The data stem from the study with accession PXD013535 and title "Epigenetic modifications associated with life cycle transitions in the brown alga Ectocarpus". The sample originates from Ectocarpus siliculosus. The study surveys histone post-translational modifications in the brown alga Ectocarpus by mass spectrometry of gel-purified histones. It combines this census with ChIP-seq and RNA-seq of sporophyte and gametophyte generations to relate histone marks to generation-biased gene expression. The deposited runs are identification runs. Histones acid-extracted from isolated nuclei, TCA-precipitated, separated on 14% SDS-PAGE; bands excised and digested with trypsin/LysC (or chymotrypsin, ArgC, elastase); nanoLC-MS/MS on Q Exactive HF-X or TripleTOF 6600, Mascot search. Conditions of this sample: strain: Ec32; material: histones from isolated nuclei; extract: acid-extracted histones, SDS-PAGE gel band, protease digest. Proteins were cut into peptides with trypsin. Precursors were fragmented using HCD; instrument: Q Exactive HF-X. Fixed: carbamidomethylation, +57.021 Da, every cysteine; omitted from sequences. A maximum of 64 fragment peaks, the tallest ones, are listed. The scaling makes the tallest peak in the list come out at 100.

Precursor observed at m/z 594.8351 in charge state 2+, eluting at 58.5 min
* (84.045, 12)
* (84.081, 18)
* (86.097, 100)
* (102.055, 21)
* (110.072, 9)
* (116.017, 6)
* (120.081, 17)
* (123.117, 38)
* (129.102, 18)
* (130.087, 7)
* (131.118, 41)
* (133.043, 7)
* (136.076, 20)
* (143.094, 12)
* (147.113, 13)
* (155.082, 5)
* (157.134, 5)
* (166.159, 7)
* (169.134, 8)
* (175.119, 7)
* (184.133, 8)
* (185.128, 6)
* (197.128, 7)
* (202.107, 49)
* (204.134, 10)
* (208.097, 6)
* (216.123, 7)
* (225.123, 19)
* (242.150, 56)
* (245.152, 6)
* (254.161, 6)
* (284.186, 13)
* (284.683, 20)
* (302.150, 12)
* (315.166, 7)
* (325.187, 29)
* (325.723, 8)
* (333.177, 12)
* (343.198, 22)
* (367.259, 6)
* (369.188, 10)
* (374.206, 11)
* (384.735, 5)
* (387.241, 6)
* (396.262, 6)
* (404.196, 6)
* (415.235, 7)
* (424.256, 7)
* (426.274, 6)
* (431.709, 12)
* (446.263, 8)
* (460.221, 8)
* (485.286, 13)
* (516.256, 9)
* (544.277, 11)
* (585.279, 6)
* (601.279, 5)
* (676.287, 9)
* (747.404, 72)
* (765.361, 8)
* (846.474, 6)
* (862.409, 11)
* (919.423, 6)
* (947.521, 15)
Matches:
- LQTVPGFIEGK (confidence 99%)
PTMs: none
Chemical formula: C55H89N13O16
Precursor error: +0.5 ppm
Share of listed intensity explained: 56%
Bond coverage: 7 of 10
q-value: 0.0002
Source protein: Extrinsic protein in photosystem II (Esi_0099_0089, D8LUC2)
Organism: Ectocarpus siliculosus
Measured neutral mass: 1187.656 Da
Order not shown by the fragments: L1-Q2, P5-F7
Fragment ions:
- 84.045: imm(E-18)
- 84.081: imm(K-17)
- 86.097: imm(L/I)
- 102.055: imm(E)
- 120.081: imm(F)
- 129.102: y1-18
- 130.087: y1-17
- 147.113: y1
- 155.082: PG internal
- 169.134: VP-28 internal
- 197.128: VP internal
- 204.134: y2
- 225.123: b2-17
- 242.150: b2
- 302.150: PGF internal
- 315.166: y3-18
- 325.187: b3-18
- 333.177: y3
- 343.198: b3
- 374.206: y7^2+
- 415.235: PGFI internal
- 424.256: b4-18
- 446.263: y4
- 544.277: PGFIE internal
- 747.404: y7
- 846.474: y8
- 947.521: y9